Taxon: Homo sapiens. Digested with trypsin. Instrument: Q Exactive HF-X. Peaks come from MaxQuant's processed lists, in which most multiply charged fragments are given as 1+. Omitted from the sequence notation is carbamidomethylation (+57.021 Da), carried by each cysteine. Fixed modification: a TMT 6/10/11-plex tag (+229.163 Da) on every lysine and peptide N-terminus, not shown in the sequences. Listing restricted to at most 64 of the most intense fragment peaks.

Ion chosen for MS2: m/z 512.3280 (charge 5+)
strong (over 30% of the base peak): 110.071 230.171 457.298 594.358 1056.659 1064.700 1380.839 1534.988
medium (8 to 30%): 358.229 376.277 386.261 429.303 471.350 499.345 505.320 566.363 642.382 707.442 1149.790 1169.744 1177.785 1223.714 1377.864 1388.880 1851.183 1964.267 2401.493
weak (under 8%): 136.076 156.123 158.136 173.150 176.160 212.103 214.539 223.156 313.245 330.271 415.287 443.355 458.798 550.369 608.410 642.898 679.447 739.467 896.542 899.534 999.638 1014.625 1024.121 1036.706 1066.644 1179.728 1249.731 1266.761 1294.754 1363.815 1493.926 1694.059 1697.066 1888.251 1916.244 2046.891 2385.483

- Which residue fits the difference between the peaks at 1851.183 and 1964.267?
  Taking the difference yields 113.084, in agreement with leucine or isoleucine (L/I), residue mass 113.084.

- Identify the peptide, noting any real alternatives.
  - AGVHIKLPNLGKHEK, probability 0.99

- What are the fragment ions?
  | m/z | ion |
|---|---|
| 1064.700 | b6 |
| 594.358 | b4 |
| 230.171 | tag ion |
| 457.298 | b3 |
| 1380.839 | y8 |
| 110.071 | H immonium |
| 1056.659 | y5 |
| 1177.785 | b7 |
| 1169.744 | y6 |
| 1851.183 | y10 |
| 642.382 | y3 |
| 429.303 | a3 |
| 376.277 | y1 |
| 1149.790 | a7 |
| 566.363 | a4 |
| 358.229 | b2 |
| 1964.267 | y11 |
| 1388.880 | b9 |
| 505.320 | y2 |
| 471.350 | internal IK |
| 707.442 | b5 |
| 1036.706 | a6 |
| 443.355 | internal IK-CO |
| 212.103 | internal PN |
| 1363.815 | y8-NH3 |
| 999.638 | y4 |
| 608.410 | internal HIK |
| 1493.926 | y9 |
| 1916.244 | b12 |
| 1266.761 | y7-NH3 |
| 415.287 | internal GK |
| 739.467 | internal PNLGK |
| 1888.251 | a12 |
| 679.447 | a5 |

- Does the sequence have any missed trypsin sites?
  missed=2; after K6 and K12.

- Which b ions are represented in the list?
  b2, b3, b4, b5, b6, b7, b9 and b12.

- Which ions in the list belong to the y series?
  y1, y2, y3, y4, y5, y6, y8, y9, y10 and y11.

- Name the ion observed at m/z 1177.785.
  The peak at m/z 1177.785 comes from b7, that is, the first 7 residues (AGVHIKL), charge 1+.